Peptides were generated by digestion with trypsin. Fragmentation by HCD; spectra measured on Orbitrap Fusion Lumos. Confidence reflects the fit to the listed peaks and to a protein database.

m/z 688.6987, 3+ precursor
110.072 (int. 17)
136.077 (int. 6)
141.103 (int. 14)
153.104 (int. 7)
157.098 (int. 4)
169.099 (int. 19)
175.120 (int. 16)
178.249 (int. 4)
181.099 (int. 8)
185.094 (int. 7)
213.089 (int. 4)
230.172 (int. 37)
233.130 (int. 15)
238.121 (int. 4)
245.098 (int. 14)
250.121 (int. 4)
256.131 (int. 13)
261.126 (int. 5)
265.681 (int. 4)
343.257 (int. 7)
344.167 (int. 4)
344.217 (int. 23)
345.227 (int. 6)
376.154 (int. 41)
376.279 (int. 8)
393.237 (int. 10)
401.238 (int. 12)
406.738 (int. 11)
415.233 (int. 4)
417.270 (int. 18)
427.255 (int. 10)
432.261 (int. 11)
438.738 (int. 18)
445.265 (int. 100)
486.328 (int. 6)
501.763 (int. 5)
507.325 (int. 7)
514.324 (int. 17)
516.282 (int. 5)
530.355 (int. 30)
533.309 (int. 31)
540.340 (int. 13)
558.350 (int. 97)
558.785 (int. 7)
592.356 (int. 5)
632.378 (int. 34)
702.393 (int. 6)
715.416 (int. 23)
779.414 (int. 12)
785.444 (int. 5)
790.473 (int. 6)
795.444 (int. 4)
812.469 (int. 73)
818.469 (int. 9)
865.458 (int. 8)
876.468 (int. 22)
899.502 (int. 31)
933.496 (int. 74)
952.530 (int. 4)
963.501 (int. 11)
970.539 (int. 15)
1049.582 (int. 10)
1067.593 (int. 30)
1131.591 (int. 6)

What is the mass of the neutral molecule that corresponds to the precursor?
Mass (neutral) 2063.074 Da, computed as (m/z − 1.00728) × 3.

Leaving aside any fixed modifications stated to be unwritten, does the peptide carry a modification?
Yes, namely a TMT 6/10/11-plex tag on the N-terminus and oxidation on M11.

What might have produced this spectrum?
(+229.16)-NTIPYDPASPM(+15.99)VTSGIR - almost certain, 99%

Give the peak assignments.
y1+ = 175.12, y3+ = 345.23, y4+ = 432.26, y5+ = 533.31, y6+ = 632.38, y7+ = 779.41, y8+ = 876.47, y8++ = 438.74, y9+ = 963.50, y11+ = 1131.59, b1+ = 344.22, b2+ = 445.27, b3+ = 558.35, b5+ = 818.47, b6+ = 933.50, y4-NH3+ = 415.23, y5-NH3+ = 516.28, y7-CH4SO+ = 715.42, y8-CH4SO+ = 812.47, y8-CH4SO++ = 406.74, y9-CH4SO+ = 899.50, y10-CH4SO+ = 970.54, y11-CH4SO+ = 1067.59, b2-H2O+ = 427.26, b3-H2O+ = 540.34, a2+ = 417.27, a3+ = 530.36, a5+ = 790.47, internal PA-CO = 141.10, internal SP-CO = 157.10, internal PA = 169.10, internal SP = 185.09, internal DP = 213.09, internal PY-CO = 233.13, internal PAS-H2O = 238.12, internal PM(+15.99) = 245.10, internal PAS = 256.13, internal PY = 261.13, internal PM(+15.99)V = 344.17, internal PYD = 376.15, imm. Y = 136.08, whole tag = 230.17